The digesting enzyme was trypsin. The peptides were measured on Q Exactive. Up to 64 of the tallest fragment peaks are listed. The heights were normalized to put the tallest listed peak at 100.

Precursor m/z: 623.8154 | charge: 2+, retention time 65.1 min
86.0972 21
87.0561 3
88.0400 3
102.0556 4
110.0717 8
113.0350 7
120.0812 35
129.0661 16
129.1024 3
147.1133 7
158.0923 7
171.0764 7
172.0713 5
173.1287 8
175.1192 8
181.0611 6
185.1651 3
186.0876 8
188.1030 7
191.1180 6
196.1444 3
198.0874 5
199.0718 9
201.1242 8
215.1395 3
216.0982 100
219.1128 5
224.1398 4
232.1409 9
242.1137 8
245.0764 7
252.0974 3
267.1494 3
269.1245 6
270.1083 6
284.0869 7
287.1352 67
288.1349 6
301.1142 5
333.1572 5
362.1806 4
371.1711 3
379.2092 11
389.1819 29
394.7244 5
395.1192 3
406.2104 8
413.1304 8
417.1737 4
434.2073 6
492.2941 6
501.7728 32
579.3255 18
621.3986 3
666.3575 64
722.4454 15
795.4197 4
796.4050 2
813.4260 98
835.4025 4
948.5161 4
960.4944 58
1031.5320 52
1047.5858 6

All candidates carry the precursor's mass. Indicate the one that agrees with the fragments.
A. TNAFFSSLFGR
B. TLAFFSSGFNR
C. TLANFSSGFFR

TNAFFSSLFGR, listed as A.

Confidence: 0.99
Peaks accounted for: 86.0972: imm. L/I, 87.0561: imm. N, 120.0812: imm. F, 158.0923: y1-NH3, 173.1287: internal SL-CO, 175.1192: y1, 186.0876: internal NA, 188.1030: a2, 191.1180: internal AF-CO, 198.0874: b2-H2O, 199.0718: b2-NH3, 201.1242: internal SL, 216.0982: b2, 219.1128: internal AF, 232.1409: y2, 269.1245: b3-H2O, 270.1083: b3-NH3, 287.1352: b3, 288.1349: b3 isotope, 333.1572: internal NAF, 362.1806: y3-NH3, 379.2092: y3, 406.2104: a4, 417.1737: b4-NH3, 434.2073: b4, 492.2941: y4, 579.3255: y5, 666.3575: y6, 795.4197: y7-H2O, 796.4050: y7-NH3, 813.4260: y7, 960.4944: y8, 1031.5320: y9